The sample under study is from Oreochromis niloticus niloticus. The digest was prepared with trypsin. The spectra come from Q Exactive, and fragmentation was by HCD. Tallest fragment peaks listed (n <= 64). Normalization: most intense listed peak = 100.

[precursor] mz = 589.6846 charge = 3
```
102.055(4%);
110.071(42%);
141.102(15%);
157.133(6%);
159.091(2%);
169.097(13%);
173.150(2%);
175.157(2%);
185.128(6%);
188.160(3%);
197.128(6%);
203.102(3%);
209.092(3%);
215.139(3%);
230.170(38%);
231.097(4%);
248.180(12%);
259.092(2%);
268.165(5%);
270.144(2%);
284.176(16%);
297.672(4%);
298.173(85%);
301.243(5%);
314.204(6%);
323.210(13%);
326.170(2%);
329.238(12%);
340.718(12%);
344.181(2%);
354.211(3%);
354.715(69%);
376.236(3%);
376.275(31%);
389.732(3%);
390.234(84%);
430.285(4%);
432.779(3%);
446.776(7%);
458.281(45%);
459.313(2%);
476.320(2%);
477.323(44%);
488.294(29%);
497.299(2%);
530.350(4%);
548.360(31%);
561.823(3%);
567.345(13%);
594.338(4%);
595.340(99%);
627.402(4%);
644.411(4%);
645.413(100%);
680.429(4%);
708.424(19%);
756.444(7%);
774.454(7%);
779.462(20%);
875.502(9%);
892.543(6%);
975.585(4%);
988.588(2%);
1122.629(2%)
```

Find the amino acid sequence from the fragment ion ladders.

The neutral mass is 1766.032 Da for the 3+ precursor at m/z 589.6846.

y-ion series, C-terminus onward, starting at 19.018 (water plus a proton):
y1 376.275: +357.257 = K(+229.16)
y2 477.323: +101.048 = T
y3 548.360: +71.037 = A
y4 645.413: +97.053 = P
y5 774.454: +129.041 = E
y6 875.502: +101.048 = T
y7 988.588: +113.086 = L/I
Intact peptide (MH+) less the final y ion: 778.45 = an unresolved gap

In the b series, reading runs from the N-terminus and begins at a proton (1.007):
b1 329.238: +328.231 = V with the terminal +229.16
b2 458.281: +129.043 = E
b3 595.340: +137.059 = H
b4 708.424: +113.084 = L/I
b5 779.462: +71.038 = A
b6 892.543: +113.081 = L/I
b8 1122.629: +230.086 = perhaps E + T (order unknown)

Peptide match [TMT6plex]-VEHLALTEPATK[TMT6plex]; calc. mass 1766.034 Da. The ladders do not distinguish L from I.

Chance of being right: 99%
Fragment ions:
mz,ion
102.06,immonium E
110.07,immonium H
141.10,int(PA-CO)
157.13,int(LA-CO)
169.10,int(PA)
185.13,int(LA)
197.13,int(LT-H2O)
203.10,int(TE-CO)
215.14,int(LT)
230.17,tag ion
231.10,int(TE)
270.14,int(PAT)
298.17,b3++
301.24,a1+
314.20,y4-H2O++
323.21,y4++
326.17,int(LTE-H2O)
329.24,b1+
344.18,int(LTE)
354.72,b4++
376.28,y1+
390.23,b5++
430.29,a2+
446.78,b6++
458.28,b2+
459.31,y2-H2O+
477.32,y2+
488.29,b7-H2O++
497.30,b7++
530.35,y3-H2O+
548.36,y3+
561.82,b8++
567.35,a3+
595.34,b3+
627.40,y4-H2O+
645.41,y4+
680.43,a4+
708.42,b4+
756.44,y5-H2O+
774.45,y5+
779.46,b5+
875.50,y6+
892.54,b6+
975.59,b7-H2O+
988.59,y7+
1122.63,b8+